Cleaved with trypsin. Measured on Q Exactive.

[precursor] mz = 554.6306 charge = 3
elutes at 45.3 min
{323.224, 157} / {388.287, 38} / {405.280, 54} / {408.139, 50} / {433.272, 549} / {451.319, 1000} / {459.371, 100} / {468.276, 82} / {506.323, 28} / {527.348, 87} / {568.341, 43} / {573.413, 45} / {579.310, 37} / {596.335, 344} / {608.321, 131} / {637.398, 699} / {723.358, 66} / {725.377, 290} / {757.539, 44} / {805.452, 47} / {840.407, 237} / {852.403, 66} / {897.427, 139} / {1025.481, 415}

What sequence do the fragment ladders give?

From precursor m/z 554.6306 and charge 3+, the neutral mass comes to 1660.870 Da.

The b ladder begins at 1.007 (a proton) and is read from the N-terminus:
b1 433.272: +432.265 = Q with the terminal +304.21
b2 596.335: +163.063 = Y
b3 725.377: +129.042 = E
b4 840.407: +115.030 = D
b5 897.427: +57.020 = G
b6 1025.481: +128.054 = Q
Delta mass, final b ion to full peptide (MH+ minus water): 618.39 = perhaps K(+304.21) + W (order unknown)

What the steps support is (tmtpro)-QYEDGQ(618.39 Da); they leave the rest open.

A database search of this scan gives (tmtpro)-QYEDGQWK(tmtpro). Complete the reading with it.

WK(tmtpro) weighs 618.381, for the gap of 618.39.
Peptide mass: 1660.871 Da (calculated).

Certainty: 99%
Assignments:
y(1)	451.319
y(2)	637.398
b(1)	433.272
b(6)	1025.481
b(2)	596.335
b(3)	725.377
b(4)	840.407
b(5)	897.427
a(1)	405.280
internal YED	408.139
y(4)-NH3	805.452
a(2)	568.341
b(2)-NH3	579.310